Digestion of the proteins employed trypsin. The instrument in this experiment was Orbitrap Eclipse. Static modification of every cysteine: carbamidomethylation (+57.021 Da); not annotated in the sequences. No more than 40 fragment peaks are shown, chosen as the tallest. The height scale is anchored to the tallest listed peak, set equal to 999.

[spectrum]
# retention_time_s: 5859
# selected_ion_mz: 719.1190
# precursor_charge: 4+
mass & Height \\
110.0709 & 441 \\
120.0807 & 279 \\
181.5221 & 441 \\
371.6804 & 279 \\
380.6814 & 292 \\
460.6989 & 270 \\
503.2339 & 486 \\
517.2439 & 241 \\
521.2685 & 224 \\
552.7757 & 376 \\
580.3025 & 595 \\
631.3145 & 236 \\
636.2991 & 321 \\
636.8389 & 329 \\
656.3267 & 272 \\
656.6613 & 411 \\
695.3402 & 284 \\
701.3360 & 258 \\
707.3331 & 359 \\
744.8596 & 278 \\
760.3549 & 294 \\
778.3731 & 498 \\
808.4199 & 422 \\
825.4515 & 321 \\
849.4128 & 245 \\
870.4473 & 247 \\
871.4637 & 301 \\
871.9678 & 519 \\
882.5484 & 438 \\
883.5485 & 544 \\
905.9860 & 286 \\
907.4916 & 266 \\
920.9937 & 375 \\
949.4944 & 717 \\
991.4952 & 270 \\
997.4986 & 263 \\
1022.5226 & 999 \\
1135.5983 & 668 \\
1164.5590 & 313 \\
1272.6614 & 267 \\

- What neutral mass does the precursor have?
  2872.447 Da, which is the difference m/z − 1.00728 multiplied by 4.

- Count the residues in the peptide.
  Length: 24 residues.

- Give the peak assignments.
  y4 580.3025
y5 +D 695.3402
y6 +L 808.4199
y7 +V 907.4916
y8 +D 1022.5226
y9 +I 1135.5983
y10 +H 1272.6614
y10^2 636.8389
y14^2 871.4637
y15^2 +V 920.9937
b6 631.3145
b7 +E 760.3549
b7^2 380.6814
b8^2 +C 460.6989
b9^2 +L 517.2439
b13^2 744.8596
b17^3 656.3267
b7-H2O^2 371.6804
Imm-H 110.0709
b17^3 isotope 656.6613
y14^2 isotope 871.9678

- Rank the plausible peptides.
  RGSSDKECLVLNELHIDVLDYIER, firm, 99%
Probably mixed in: SSQAM(+15.99)LPFLPAFAAADSASTR [z=3] - y5 521.2685, y6 636.2991, y7 707.3331, y8 778.3731, b9 991.4952, y12 1164.5590